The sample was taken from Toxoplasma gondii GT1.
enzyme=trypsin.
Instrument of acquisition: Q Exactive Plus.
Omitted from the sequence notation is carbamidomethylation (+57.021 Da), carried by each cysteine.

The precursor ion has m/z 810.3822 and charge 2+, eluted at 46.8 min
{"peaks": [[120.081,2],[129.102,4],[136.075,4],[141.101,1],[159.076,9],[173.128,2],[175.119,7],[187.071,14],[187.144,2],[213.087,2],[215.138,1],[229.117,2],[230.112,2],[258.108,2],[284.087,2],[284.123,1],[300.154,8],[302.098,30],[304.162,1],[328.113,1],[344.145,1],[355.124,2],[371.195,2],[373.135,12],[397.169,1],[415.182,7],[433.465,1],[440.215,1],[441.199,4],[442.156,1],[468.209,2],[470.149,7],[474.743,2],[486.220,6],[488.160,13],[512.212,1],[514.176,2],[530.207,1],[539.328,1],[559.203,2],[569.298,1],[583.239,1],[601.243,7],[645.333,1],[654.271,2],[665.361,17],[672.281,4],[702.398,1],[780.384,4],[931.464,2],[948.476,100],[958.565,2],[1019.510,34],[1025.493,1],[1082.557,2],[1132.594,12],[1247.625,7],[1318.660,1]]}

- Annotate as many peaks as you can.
  y1 +R (175.119), y2 +E (304.162), y5 +TFL (665.361), y6 +D (780.384), y8 +PA (948.476), y8(2+) (474.743), y9 +A (1019.510), y10 +L (1132.594), y11 +D (1247.625), y12 +A (1318.660), b2 +DA (187.071), b3 +D (302.098), b4 +A (373.135), b5 +D (488.160), b6 +L (601.243), b7 +A (672.281), b3-H2O (284.087), b4-H2O (355.124), b5-H2O (470.149), b6-H2O (583.239), b7-H2O (654.271), a2 (159.076), int. DL (229.117), int. ADA (258.108), int. PAD (284.123), int. ADL (300.154), int. ADLA (371.195), int. DADL (415.182), immonium F (120.081)

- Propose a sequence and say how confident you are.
    DADADLAPADTFLER 99%

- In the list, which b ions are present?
  b2, b3, b4, b5, b6 and b7.